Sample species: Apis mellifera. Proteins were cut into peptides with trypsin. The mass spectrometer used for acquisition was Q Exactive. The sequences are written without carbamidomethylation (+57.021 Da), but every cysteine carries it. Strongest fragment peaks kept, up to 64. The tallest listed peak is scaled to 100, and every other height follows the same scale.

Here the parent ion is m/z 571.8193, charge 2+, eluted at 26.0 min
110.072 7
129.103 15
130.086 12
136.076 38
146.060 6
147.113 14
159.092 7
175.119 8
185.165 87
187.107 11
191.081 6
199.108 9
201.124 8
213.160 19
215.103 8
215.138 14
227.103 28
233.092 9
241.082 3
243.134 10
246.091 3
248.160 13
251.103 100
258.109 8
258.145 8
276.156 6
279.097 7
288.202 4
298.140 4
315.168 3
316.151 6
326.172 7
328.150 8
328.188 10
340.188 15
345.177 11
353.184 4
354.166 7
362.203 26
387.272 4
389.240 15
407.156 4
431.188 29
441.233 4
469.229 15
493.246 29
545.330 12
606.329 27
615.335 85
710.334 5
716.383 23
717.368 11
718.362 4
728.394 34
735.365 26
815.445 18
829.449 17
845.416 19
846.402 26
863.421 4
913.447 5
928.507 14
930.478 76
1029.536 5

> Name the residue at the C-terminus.
Lysine (K).

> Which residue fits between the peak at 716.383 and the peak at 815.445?
Gap: 99.062 | Match: valine (V) | Residue mass: 99.068

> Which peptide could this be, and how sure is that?
LVDVTPEIEK
Chance of being right: 99%

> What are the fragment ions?
129.103 -> y1-H2O | 130.086 -> y1-NH3 | 147.113 -> y1 | 185.165 -> a2 | 213.160 -> b2 | 258.145 -> y2-H2O | 276.156 -> y2 | 298.140 -> internal DVT-H2O | 316.151 -> internal DVT | 328.150 -> internal TPE | 328.188 -> b3 | 340.188 -> internal PEI | 389.240 -> y3 | 441.233 -> internal TPEI | 469.229 -> internal PEIE | 615.335 -> y5 | 716.383 -> y6 | 815.445 -> y7 | 913.447 -> y8-NH3 | 930.478 -> y8
Looks chimeric with: DYQELMNTK/2 at m/z 571.26, with 248.160 -> y2 | 279.097 -> b2 | 362.203 -> y3 | 407.156 -> b3 | 493.246 -> y4 | 606.329 -> y5